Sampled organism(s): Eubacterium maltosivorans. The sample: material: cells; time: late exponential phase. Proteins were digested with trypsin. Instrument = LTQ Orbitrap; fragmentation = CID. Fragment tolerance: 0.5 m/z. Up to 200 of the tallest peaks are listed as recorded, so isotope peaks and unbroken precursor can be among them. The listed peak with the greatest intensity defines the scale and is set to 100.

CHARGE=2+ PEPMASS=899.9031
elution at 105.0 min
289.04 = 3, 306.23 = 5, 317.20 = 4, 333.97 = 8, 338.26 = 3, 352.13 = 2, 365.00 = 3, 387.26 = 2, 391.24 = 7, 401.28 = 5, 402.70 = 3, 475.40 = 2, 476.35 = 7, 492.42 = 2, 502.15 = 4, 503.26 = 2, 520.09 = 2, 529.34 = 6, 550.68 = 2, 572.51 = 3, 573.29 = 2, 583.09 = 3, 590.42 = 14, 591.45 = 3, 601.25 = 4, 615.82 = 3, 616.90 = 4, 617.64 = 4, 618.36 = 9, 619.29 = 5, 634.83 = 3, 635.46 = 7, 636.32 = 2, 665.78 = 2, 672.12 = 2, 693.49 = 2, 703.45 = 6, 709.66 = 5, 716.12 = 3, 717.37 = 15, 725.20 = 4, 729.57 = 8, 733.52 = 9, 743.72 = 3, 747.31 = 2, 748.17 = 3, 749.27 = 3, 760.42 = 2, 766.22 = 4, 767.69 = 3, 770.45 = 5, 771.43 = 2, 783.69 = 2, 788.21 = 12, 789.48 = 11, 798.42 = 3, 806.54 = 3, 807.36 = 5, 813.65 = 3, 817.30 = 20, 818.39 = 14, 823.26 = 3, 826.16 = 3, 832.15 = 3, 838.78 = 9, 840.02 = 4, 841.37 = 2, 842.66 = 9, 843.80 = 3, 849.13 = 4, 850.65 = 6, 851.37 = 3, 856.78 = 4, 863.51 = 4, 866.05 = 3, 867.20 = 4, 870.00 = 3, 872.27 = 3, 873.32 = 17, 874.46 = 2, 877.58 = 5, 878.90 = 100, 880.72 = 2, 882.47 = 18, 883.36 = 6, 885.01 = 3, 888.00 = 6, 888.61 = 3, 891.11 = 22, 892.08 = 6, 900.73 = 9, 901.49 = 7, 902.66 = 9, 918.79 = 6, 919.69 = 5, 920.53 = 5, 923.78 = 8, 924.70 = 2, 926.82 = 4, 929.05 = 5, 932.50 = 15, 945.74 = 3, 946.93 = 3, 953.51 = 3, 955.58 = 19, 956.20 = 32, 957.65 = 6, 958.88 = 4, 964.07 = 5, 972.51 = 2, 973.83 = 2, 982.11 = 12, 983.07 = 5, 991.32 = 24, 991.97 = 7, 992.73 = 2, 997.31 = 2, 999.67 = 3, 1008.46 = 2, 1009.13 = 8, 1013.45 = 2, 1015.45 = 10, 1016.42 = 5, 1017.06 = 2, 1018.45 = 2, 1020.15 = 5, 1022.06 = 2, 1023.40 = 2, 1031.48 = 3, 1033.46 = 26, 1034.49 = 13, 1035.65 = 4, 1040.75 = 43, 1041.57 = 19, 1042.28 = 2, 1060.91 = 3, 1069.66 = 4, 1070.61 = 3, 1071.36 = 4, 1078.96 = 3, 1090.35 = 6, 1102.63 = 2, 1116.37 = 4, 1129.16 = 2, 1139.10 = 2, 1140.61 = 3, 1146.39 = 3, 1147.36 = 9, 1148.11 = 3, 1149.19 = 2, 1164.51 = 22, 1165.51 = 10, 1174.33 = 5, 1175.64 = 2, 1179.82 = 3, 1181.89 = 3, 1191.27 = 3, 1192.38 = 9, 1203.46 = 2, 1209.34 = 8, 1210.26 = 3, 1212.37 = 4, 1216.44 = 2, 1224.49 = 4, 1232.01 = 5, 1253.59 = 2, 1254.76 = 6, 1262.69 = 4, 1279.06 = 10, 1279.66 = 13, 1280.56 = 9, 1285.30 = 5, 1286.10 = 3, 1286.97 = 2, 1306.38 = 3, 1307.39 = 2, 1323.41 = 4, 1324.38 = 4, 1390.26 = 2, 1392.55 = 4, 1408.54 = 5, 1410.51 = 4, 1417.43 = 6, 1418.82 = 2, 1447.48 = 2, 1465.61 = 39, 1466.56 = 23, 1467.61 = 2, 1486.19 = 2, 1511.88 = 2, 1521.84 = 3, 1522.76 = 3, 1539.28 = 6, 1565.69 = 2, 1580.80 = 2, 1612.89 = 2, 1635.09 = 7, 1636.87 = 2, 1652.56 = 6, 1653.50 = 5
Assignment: WFGEDMTDNINSEIK (99%)
Precursor mass error: +2.0 ppm
Matched intensity: 29%
Backbone bonds with an ion: 12 of 14
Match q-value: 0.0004
Protein: Amino acid ABC transporter substrate-binding protein (CPZ25_001720, A0A4P9C3Y4)
Residues: 262-276
Taxon: Eubacterium maltosivorans
Marked peaks:
333.97,b2
391.24,b3
476.35,y4
502.15,b4-H2O
520.09,b4
590.42,y5
591.45,y5 13C
703.45,y6
733.52,y13^2+
766.22,b6
817.30,y7
818.39,y7 13C
867.20,b7
891.11,precursor-H2O^2+
932.50,y8
982.11,b8
983.07,b8 13C
1015.45,y9-H2O
1033.46,y9
1034.49,y9 13C
1164.51,y10
1165.51,y10 13C
1192.38,b10-NH3
1279.66,y11
1280.56,y11 13C
1323.41,b11
1324.38,b11 13C
1392.55,b12-H2O
1408.54,y12
1410.51,b12
1465.61,y13
1466.56,y13 13C
1652.56,b14
1653.50,b14 13C